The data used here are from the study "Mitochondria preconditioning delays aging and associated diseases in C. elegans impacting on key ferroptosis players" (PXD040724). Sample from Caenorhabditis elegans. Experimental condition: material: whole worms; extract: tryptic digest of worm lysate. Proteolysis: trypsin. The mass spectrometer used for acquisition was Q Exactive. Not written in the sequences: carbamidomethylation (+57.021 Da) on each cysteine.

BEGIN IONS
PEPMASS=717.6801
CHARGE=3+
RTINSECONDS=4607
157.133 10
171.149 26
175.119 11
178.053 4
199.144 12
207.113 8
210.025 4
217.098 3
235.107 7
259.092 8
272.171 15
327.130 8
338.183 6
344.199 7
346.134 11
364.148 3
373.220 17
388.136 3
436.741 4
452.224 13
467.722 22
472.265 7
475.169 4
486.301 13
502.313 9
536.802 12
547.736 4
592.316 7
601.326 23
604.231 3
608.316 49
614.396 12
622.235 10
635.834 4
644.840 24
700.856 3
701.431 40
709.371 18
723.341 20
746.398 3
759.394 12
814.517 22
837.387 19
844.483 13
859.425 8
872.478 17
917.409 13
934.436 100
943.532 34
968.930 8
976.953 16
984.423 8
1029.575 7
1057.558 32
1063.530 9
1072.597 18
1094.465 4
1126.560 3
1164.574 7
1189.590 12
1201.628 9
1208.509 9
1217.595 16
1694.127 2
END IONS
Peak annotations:
- a(2), 171.149
- y(1), 175.119
- b(2), 199.144
- PND internal, 327.130
- y(2), 338.183
- b(7)^2, 436.741
- y(3), 452.224
- y(8)^2, 467.722
- b(8)^2, 472.265
- b(4), 502.313
- y(9)^2, 547.736
- y(5), 608.316
- y(6), 723.341
- b(6), 759.394
- y(7), 837.387
- a(7), 844.483
- b(7), 872.478
- y(8)-NH3, 917.409
- y(8), 934.436
- y(16)^2, 976.953
- b(9), 1057.558
- y(9), 1094.465
- a(10), 1189.590
- y(10), 1208.509
- b(10), 1217.595
Match: VVFRPCIANCPNDGVNYR (confidence 0.99)
PTMs: only the fixed ones
Calculated mass: 2150.0150 Da
Precursor mass error: +1.6 ppm
Matched intensity: 53%
Backbone bonds with an ion: 13 of 17
Taxon: Caenorhabditis elegans
Order not shown by the fragments: F3-R4, P5-C6, G14-V15